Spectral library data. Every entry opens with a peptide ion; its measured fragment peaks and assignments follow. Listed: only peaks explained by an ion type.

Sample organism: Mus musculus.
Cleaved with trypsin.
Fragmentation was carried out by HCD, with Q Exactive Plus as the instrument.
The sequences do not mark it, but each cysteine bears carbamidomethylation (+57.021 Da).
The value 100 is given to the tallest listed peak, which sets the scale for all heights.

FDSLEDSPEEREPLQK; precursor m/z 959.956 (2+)
147.113,37 = y1+
173.128,36 = internal SL-CO
201.123,30 = internal SL
235.108,24 = a2+
257.160,25 = y2-H2O+
258.144,42 = y2-NH3+
263.102,57 = b2+
275.171,31 = y2+
332.124,40 = b3-H2O+
350.133,81 = b3+
445.194,31 = internal DSLE
485.308,44 = y4+
606.814,26 = y10++
828.904,42 = y14++
829.408,48 = y14++ isotope
899.492,22 = y7+
1125.592,100 = y9+
1212.621,84 = y10+
1327.649,54 = y11+
1434.590,23 = b12+
1456.690,57 = y12+
1616.744,24 = a14+
1644.747,31 = b14+
Reliability: very high

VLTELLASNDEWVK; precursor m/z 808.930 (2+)
129.102,57 = y1-H2O+
130.086,28 = y1-NH3+
147.113,44 = y1+
159.091,27 = W immonium
185.164,62 = a2+
213.159,54 = b2+
326.171,29 = internal LTE-H2O
344.182,47 = internal LTE
425.236,25 = b4-H2O+
877.403,73 = y7+
948.443,100 = y8+
1061.525,78 = y9+
1174.605,38 = y10+
Reliability: very high

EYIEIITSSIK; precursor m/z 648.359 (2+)
102.055,18 = a1+
129.102,27 = y1-H2O+
130.086,12 = y1-NH3+
136.075,45 = Y immonium
147.112,25 = y1+
197.128,9 = internal IT-H2O
201.123,9 = internal SI
215.138,27 = internal IT
243.133,47 = internal IE
260.194,10 = y2+
265.117,100 = a2+
275.101,15 = b2-H2O+
293.112,52 = b2+
347.229,15 = y3+
356.218,13 = internal IEI
388.186,32 = b3-H2O+
406.197,9 = b3+
434.260,24 = y4+
517.228,13 = b4-H2O+
535.308,54 = y5+
761.474,67 = y7+
872.512,14 = y8-H2O+
890.518,71 = y8+
1003.605,31 = y9+
Reliability: very high